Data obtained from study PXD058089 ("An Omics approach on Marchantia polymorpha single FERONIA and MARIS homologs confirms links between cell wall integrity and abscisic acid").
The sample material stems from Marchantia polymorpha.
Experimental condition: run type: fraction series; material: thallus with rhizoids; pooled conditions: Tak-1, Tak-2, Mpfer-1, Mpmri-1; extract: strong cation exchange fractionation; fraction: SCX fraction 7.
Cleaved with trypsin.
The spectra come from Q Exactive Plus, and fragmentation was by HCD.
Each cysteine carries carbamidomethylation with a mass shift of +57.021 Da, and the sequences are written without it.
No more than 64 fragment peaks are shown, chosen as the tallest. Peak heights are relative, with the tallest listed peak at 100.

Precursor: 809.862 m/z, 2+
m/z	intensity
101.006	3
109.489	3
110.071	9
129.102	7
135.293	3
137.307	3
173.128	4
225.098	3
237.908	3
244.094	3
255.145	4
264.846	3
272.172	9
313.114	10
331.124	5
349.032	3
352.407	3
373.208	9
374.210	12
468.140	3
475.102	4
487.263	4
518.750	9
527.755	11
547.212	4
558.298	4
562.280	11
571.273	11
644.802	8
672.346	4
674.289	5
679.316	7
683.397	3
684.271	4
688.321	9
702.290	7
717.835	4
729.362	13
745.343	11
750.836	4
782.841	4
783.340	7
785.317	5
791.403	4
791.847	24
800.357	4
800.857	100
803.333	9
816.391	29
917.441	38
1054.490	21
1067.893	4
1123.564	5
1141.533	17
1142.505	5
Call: ENSFSHTSGNAGSAPR
Certainty: almost certain, 99%
Modified residues: none
Chemical formula: C65H99N23O26
Calculated monoisotopic mass: 1617.7132 Da
Share of listed intensity explained: 73%
Bonds covered: 12 of 15
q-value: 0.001
Measured neutral mass: 1617.709 Da
Residues the ladder does not order: G12-A14, P15-R16
What each peak is: 110.071 (immonium H) | 225.098 (internal SH) | 244.094 (b2) | 255.145 (y2-NH3) | 272.172 (y2) | 313.114 (b3-H2O) | 331.124 (b3) | 487.263 (y5) | 518.750 (y11-H2O 2+) | 527.755 (y11 2+) | 547.212 (b5-H2O) | 558.298 (y6) | 571.273 (y12 2+) | 644.802 (y13 2+) | 672.346 (y7) | 674.289 (b14 2+) | 679.316 (y14-H2O 2+) | 684.271 (b6-H2O) | 688.321 (y14 2+) | 702.290 (b6) | 729.362 (y8) | 745.343 (y15 2+) | 785.317 (b7-H2O) | 800.857 (prec-H2O 2+) | 803.333 (b7) | 816.391 (y9) | 917.441 (y10) | 1054.490 (y11) | 1141.533 (y12)